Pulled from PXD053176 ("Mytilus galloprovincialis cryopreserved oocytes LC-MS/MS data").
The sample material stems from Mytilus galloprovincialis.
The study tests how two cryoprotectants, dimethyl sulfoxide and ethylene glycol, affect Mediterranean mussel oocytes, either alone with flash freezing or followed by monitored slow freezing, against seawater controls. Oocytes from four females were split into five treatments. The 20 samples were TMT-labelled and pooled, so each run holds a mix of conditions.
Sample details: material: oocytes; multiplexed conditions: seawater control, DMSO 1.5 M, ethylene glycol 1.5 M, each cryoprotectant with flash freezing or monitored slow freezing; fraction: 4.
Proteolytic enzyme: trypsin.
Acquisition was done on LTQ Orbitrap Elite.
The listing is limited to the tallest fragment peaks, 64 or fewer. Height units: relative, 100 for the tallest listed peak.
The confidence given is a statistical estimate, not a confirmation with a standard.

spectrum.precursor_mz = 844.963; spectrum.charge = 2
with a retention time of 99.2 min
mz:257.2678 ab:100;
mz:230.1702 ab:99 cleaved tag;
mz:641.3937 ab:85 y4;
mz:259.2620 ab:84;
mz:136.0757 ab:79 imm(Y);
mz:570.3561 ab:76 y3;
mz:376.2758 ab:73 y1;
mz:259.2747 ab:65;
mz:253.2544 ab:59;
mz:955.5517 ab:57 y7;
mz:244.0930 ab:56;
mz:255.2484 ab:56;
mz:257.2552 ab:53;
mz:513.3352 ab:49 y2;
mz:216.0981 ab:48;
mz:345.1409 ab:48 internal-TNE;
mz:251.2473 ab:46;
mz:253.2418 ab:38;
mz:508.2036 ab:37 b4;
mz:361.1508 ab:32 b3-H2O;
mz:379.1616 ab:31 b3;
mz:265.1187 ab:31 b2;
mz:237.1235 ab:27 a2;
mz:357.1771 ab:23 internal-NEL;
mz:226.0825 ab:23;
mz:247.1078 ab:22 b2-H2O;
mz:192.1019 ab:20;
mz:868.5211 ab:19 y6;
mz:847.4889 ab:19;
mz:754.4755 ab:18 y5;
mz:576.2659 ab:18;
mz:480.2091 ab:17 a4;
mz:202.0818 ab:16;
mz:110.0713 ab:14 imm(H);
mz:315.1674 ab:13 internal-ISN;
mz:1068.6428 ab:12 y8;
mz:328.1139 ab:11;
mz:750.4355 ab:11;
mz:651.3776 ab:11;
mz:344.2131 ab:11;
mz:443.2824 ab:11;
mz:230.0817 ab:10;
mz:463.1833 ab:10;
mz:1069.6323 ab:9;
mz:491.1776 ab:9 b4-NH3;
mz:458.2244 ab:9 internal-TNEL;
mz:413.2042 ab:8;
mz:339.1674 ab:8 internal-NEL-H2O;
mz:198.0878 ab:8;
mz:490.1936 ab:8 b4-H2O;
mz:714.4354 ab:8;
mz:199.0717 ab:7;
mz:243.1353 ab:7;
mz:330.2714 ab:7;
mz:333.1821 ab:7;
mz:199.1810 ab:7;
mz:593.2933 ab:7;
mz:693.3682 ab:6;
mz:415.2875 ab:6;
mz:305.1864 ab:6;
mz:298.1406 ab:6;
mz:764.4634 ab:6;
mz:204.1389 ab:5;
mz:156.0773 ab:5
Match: YTNELISNIAGHK(tmt) (0.99)
Modified residues: a TMT 6/10/11-plex tag on K13 | Elemental formula: C72[13C]4H122N19[15N]O23 | Calculated monoisotopic mass: 1687.9096 Da | Share of listed intensity explained: 50% | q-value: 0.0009